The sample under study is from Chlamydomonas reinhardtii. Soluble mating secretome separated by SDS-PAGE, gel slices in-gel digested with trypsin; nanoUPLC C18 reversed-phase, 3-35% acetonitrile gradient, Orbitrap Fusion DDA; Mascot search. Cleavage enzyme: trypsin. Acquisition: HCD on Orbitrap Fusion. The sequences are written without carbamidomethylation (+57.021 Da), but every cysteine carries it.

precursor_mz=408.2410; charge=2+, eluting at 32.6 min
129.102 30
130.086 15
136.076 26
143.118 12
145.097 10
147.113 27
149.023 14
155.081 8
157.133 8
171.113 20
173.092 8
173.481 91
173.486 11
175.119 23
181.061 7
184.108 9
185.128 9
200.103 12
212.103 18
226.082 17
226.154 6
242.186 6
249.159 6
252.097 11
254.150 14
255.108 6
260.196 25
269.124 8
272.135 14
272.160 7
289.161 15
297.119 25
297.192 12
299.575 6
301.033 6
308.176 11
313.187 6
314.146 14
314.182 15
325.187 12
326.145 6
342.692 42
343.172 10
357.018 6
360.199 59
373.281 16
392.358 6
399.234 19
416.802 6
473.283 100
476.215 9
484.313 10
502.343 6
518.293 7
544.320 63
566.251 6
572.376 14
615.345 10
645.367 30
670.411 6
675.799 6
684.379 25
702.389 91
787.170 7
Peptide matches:
  LGTALANR (confidence 99%)
Formula: C34H62N12O11 | Error: +1.6 ppm | Intensity explained: 53% | Backbone bonds with an ion: 7 of 7 | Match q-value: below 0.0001 | Source protein: amidophosphoribosyltransferase (CHLRE_05g234638v5, A0A2K3DSL4) | Neutral mass: 814.467 Da | Order not shown by the fragments: none
Identified fragments: y1 175.12; y2 289.16; y3 360.20; y4 473.28; y5 544.32; y6 645.37; y7 702.39; b2 171.11; b3 272.16; y2-17 272.14; y3-17 343.17; y6-18^2 314.18; y7-18 684.38; y7-18^2 342.69; b3-18 254.15; b4-18 325.19; a2 143.12; p-18^2 399.23; internal-TA-28 145.10; internal-TA-18 155.08; internal-AL-28 157.13; internal-TA 173.09; internal-AL 185.13